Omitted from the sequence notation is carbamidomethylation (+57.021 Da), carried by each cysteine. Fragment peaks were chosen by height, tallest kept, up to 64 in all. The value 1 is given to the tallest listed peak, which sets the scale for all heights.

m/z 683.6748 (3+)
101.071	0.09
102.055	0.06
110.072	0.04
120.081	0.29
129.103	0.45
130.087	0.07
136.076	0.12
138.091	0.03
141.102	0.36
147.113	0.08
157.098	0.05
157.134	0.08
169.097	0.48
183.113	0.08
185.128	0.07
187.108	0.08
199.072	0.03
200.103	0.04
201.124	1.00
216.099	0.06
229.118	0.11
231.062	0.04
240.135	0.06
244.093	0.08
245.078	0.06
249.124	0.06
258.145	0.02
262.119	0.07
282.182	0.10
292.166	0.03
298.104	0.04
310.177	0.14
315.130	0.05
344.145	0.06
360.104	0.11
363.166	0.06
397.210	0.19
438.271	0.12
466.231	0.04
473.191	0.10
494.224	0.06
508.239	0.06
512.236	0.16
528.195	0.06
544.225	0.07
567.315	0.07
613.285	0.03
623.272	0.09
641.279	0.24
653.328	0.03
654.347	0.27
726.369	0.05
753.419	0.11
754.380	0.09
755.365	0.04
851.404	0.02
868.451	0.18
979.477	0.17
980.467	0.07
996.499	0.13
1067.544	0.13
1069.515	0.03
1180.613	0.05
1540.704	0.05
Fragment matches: y1+ +K at 147.113, y2+ +Y at 310.177, y3+ +K at 438.271, y4+ +E at 567.315, y5+ +S at 654.347, y6+ +V at 753.419, y7+ +D at 868.451, y8+ +Q at 996.499, y9+ +A at 1067.544, y10+ +L at 1180.613, b2+ +DL at 229.118, b4+ +PA at 397.210, y1-H2O+ at 129.103, y1-NH3+ at 130.087, y2-H2O+ at 292.166, y7-NH3+ at 851.404, y8-NH3+ at 979.477, a2+ at 201.124, internal-PA-CO at 141.102, internal-AI-CO at 157.134, internal-PA at 169.097, internal-AI at 185.128, internal-VS at 187.108, internal-AQ at 200.103, internal-QD-CO at 216.099, internal-DD at 231.062, internal-EK-H2O at 240.135, internal-QD at 244.093, internal-DE at 245.078, internal-EK at 258.145, internal-LPA at 282.182, internal-AQD at 315.130, internal-IDD at 344.145, internal-DDE at 360.104, internal-IDDE at 473.191, internal-SEKY at 508.239, internal-PAIDD at 512.236, internal-PAIDDE at 641.279, immonium Q at 101.071, immonium E at 102.055, immonium Y at 136.076
Peptide: DLPAIDDELAQDVSEKYK
Confidence: very strong, 98%
Other candidates: n/a
Elemental formula: C89H141N21O34
Precursor error: +3.7 ppm
Explained intensity: 80%
Bond coverage: 12 of 17
Protein: Trigger factor (tig, A0AA87TGH7)
Neutral mass: 2048.003 Da
Residues whose order the peaks leave open: D1-L2, P3-A4, I5-E8

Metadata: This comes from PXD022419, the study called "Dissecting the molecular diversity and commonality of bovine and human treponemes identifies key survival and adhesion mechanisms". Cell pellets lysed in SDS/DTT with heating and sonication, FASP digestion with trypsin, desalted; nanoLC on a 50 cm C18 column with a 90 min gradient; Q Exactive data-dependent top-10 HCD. Experimental condition: material: cell pellet. For digestion, trypsin was used. Data were collected on Q Exactive.